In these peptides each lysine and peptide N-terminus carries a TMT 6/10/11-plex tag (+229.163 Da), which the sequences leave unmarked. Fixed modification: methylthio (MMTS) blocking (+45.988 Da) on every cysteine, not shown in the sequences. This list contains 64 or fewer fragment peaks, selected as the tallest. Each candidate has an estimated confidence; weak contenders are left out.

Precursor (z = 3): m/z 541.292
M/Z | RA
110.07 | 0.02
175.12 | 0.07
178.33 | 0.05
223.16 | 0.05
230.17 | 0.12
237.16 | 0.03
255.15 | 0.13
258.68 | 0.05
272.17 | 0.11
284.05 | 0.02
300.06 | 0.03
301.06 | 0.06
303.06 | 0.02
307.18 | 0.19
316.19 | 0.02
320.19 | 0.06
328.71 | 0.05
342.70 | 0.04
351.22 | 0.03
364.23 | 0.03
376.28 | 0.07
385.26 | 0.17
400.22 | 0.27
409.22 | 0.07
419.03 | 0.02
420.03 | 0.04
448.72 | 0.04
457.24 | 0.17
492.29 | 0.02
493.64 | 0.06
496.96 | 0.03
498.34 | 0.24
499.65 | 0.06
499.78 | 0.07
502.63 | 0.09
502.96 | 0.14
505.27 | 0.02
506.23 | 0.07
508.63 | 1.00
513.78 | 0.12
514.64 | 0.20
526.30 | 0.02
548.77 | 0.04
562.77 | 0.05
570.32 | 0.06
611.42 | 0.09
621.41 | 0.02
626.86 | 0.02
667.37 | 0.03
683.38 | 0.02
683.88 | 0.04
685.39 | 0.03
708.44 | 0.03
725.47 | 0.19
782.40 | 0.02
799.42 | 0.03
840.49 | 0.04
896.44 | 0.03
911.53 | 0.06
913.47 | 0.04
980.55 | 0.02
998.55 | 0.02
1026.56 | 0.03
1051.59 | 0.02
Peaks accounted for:
y1	175.12
intact tag	230.17
b2++	237.16
y2-NH3	255.15
y2	272.17
b4-H3PO4++	307.18
b5-H3PO4++	342.70
y3	385.26
b6-H3PO4++	400.22
b7-H3PO4++	457.24
y4	498.34
b7++	506.23
precursor-H3PO4+++	508.63
b8-H3PO4++	513.78
y10-H3PO4++	526.30
b8++	562.77
b9-H3PO4++	570.32
y5	611.42
b10-H3PO4++	626.86
y6-NH3	708.44
y6	725.47
b6-H3PO4	799.42
y7	840.49
y8	911.53
b7-H3PO4	913.47
y9-H3PO4	980.55
b8-H3PO4	1026.56
y10-H3PO4	1051.59
Leading candidate: RSAS[+79.9663]ADNLILPR (probable, 95%)
PTMs: phosphorylation on S4 | Formula: C63[13C]4H118N20[15N]O23P | Intensity explained: 67% | Species: Mus musculus | Precursor neutral mass: 1620.854 Da

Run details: The biological source of the sample is Mus musculus. Conditions of this sample: strain: C57BL/6J; material: quadriceps muscle; extract: TiO2 phosphopeptide enrichment (acetyl-lysine flow-through); sex: male; mixed groups: young, aged, aged + Corylin, pooled reference. Proteolysis: trypsin. Measured on Orbitrap Fusion Lumos.